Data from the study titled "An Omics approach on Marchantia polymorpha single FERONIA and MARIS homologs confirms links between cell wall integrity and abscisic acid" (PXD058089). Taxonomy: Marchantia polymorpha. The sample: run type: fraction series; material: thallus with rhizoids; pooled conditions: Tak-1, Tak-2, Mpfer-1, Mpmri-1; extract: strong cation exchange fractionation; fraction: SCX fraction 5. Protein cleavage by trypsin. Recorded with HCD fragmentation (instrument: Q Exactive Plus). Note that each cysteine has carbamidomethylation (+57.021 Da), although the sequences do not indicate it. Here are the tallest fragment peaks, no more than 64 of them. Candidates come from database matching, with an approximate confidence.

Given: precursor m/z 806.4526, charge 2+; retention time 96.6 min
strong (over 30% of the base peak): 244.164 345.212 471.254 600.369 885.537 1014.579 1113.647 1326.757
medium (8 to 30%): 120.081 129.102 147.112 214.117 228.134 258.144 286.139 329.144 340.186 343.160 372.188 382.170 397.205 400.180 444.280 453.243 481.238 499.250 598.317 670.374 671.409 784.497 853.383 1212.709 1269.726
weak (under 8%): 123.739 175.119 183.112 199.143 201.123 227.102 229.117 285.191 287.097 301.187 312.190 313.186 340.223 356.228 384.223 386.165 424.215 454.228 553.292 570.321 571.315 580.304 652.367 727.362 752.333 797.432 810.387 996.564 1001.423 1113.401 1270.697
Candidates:
1. DGIGGVVETLAGVVTPK: 99%
Formula: C71H122N18O24
Calculated monoisotopic mass: 1610.8879 Da
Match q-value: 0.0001
Protein's organism: Marchantia polymorpha
Fragment assignments:
- 129.102: y1-H2O
- 147.112: y1
- 183.112: VT-H2O internal
- 199.143: VV internal
- 201.123: VT internal
- 214.117: GGV internal
- 228.134: GIG internal
- 229.117: VE internal
- 244.164: y2
- 258.144: a3
- 286.139: b3
- 313.186: GGVV internal
- 343.160: b4
- 345.212: y3
- 372.188: a5
- 382.170: b5-H2O
- 400.180: b5
- 444.280: y4
- 471.254: a6
- 481.238: b6-H2O
- 499.250: b6
- 570.321: a7
- 580.304: b7-H2O
- 598.317: b7
- 600.369: y6
- 671.409: y7
- 727.362: b8
- 784.497: y8
- 885.537: y9
- 996.564: y10-H2O
- 1014.579: y10
- 1113.647: y11
- 1212.709: y12
- 1269.726: y13
- 1326.757: y14